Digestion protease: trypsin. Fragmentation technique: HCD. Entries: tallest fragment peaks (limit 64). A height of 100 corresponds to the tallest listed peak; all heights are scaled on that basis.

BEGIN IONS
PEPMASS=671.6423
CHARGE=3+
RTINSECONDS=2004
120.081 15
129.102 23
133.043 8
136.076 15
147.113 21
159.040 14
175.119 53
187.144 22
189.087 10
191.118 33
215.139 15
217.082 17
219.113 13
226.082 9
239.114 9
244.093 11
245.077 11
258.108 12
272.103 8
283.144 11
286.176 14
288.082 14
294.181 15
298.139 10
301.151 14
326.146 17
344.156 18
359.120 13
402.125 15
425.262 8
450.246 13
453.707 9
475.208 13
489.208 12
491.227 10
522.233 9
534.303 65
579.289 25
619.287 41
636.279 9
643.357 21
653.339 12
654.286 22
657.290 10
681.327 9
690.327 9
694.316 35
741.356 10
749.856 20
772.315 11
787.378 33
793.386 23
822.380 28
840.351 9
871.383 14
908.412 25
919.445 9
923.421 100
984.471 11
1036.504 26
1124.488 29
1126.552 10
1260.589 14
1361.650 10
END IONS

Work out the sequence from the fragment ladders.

The 3+ precursor at m/z 671.6423 corresponds to a neutral mass of 2011.905 Da.

y series | from C-terminus | start H2O + H+ (19.018):
y1 175.119: +156.101 = R
y3 450.246: +275.127 = a gap (could be F + Q, or K + M(+15.99), in either order)
y4 579.289: +129.043 = E
y5 694.316: +115.027 = D
y6 822.380: +128.064 = Q
y7 923.421: +101.041 = T
y8 1036.504: +113.083 = L/I
y10 1260.589: +224.085 = a gap (could be H + S, in either order)
y11 1361.650: +101.061 = T
Step from the final y ion to the whole peptide (MH+): 651.26 = a stretch that the mass alone does not identify

b series (read from the N-terminus; start 1.007, a proton):
b1 159.040: +158.033 = D with the terminal +43.01
b2 288.082: +129.042 = E
b3 402.125: +114.043 = N
b? 840.351: +438.226 = a stretch that the mass alone does not identify

The complement of y 1361.650 lies 250.14 from b 402.125: a gap (could be H + L/I, in either order)
The complement of y 1260.589 lies 87.02 from b 840.351: S
The complement of y 1036.504 lies 137.06 from b 840.351: H

That gives [+43.0058]-DEN<250.14>TSHLTQDE<275.127>R; these steps do not settle the rest. Read L as L or I.

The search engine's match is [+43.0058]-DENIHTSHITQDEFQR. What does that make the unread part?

250.14 = IH (calculated 250.143)
275.127 = FQ (calculated 275.127)
The whole peptide comes to 2011.898 Da, against 2011.905 measured.

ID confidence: almost certain, 99%
Peaks accounted for:
175.119	y1
450.246	y3
579.289	y4
694.316	y5
822.380	y6
923.421	y7
1036.504	y8
1260.589	y10
1361.650	y11
681.327	y11(2+)
749.856	y12(2+)
159.040	b1
288.082	b2
402.125	b3
840.351	b7
489.208	b8(2+)
453.707	y7-NH3(2+)
326.146	int HTS
120.081	F immonium
Probable second peptide in the scan: TLAALVDHC[+57.0215]QGR, charge 2, m/z 670.84; its peaks: b2 215.139, b3 286.176, y5 657.290, y6 772.315, y7 871.383, y8 984.471